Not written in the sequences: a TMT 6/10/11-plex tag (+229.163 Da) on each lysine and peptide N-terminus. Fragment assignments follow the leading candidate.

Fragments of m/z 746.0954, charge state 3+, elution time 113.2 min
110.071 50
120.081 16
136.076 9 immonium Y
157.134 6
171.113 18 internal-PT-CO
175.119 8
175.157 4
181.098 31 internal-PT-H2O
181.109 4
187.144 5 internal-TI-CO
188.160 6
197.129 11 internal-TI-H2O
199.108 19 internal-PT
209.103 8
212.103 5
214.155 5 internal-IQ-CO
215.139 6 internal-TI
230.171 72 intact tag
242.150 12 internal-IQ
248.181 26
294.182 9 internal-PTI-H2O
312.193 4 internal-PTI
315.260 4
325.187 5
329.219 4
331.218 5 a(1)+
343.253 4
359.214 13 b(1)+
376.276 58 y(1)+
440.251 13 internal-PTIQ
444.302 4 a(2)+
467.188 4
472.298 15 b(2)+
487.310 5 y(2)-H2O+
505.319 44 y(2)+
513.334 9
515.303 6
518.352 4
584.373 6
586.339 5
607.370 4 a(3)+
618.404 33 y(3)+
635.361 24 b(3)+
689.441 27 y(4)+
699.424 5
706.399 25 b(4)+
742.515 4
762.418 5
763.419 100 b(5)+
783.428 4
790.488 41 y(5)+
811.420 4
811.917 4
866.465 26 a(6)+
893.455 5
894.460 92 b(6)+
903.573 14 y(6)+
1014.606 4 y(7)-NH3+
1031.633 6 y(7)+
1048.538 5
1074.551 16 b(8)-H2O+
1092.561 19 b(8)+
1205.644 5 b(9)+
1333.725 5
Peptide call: ELYAGMPTIQITALEK [almost certain, 99%]
Modified residues: only the fixed ones
Mass error: +2.4 ppm
Share of listed intensity explained: 78%
Source protein: HEAT repeat-containing protein 1 (HEATR1, Q9H583)
Location: 1094-1109
Taxon: Homo sapiens
Observed mass: 2235.264 Da

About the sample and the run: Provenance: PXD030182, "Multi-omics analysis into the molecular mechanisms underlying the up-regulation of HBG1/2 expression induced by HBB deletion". Sample origin: Homo sapiens. Sample conditions: strain: HUDEP2; material: cells; mixed conditions: wild type and HBB knockout. Digestion: trypsin. Instrument: LTQ Orbitrap (fragmentation by HCD).